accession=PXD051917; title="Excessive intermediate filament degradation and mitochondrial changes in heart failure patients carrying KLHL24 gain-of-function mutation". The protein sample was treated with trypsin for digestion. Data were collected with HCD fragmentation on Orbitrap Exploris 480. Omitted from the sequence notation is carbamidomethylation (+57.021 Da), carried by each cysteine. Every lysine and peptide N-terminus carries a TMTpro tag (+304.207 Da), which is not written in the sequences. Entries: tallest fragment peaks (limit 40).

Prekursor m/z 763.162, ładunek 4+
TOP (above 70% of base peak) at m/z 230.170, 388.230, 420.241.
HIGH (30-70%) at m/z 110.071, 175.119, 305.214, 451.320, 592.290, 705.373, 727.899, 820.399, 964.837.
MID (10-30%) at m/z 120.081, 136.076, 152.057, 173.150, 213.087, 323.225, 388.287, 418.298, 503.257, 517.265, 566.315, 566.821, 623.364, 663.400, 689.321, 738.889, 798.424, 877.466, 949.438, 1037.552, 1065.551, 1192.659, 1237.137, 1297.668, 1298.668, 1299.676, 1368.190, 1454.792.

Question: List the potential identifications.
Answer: {"N(+0.98)GDLDEVKDYVAKGEDVNR": 0.99}

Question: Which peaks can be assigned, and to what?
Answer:
y1	175.12
y3	388.23
y4	503.26
y6	689.32
y8	1192.66
y10	1454.79
y10(2+)	727.90
y18(3+)	877.47
b1	420.24
b3	592.29
b4	705.37
b5	820.40
b6	949.44
b9(2+)	798.42
immonium Y	136.08
tag ion	305.21

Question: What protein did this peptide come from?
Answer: Myotrophin (MTPN, P58546), residues 12 to 30.